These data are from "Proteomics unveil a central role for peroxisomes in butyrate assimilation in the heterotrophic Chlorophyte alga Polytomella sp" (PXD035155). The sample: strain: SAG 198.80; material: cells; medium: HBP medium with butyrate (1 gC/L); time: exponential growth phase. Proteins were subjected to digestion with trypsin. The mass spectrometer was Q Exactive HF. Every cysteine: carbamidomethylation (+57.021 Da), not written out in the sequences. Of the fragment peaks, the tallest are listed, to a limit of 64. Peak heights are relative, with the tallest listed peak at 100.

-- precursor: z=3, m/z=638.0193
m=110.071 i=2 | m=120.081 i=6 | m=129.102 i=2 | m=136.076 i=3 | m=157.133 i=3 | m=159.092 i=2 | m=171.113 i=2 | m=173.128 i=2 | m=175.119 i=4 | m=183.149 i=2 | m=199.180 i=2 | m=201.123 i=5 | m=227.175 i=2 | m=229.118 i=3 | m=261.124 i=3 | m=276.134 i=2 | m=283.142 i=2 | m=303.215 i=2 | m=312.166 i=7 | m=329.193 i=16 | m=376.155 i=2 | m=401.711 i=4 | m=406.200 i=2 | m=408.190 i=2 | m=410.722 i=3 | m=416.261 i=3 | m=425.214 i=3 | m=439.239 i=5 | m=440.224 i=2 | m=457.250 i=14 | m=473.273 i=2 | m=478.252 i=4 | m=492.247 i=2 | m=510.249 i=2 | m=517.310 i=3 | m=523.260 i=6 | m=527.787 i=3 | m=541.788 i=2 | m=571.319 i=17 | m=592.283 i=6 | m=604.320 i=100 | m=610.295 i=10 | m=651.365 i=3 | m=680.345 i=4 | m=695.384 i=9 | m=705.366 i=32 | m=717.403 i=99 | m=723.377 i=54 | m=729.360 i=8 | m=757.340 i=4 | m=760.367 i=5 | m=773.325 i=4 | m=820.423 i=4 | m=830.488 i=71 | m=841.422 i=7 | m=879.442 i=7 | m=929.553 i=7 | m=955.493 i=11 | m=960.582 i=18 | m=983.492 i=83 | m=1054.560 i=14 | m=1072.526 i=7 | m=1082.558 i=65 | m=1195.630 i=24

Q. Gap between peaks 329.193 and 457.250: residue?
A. The peaks are 128.057 apart, matching glutamine (Q) with residue mass 128.059.

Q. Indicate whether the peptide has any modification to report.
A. No, none to report.

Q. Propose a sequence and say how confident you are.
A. SQGIHSLPYVIIFQPGR
Reliability: 99%
Runners-up: n/a

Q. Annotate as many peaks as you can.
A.
  110.07 immonium H
  120.08 immonium F
  136.08 immonium Y
  171.11 GI internal
  173.13 SL-CO internal
  175.12 y1
  199.18 II-CO internal
  201.12 SL internal
  227.18 II internal
  261.12 PY internal
  276.13 FQ internal
  312.17 y3-NH3
  329.19 y3
  401.71 b8-H2O^2
  410.72 b8^2
  439.24 y4-H2O
  440.22 y4-NH3
  457.25 y4
  473.27 LPYV internal
  492.25 b9^2
  523.26 b5
  541.79 b10^2
  592.28 b6-H2O
  604.32 y5
  610.30 b6
  695.38 a7
  705.37 b7-H2O
  717.40 y6
  723.38 b7
  820.42 b8
  830.49 y7
  929.55 y8
  955.49 a9
  983.49 b9
  1054.56 a10
  1082.56 b10
  1195.63 b11

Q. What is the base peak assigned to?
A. The identity of the m/z 604.320 peak is y5: the last 5 residues (FQPGR), charge 1+.

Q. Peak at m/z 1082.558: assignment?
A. m/z: 1082.558 | Ion: b10 | Description: the first 10 residues (SQGIHSLPYV), charge 1+

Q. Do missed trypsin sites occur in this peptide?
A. No, none.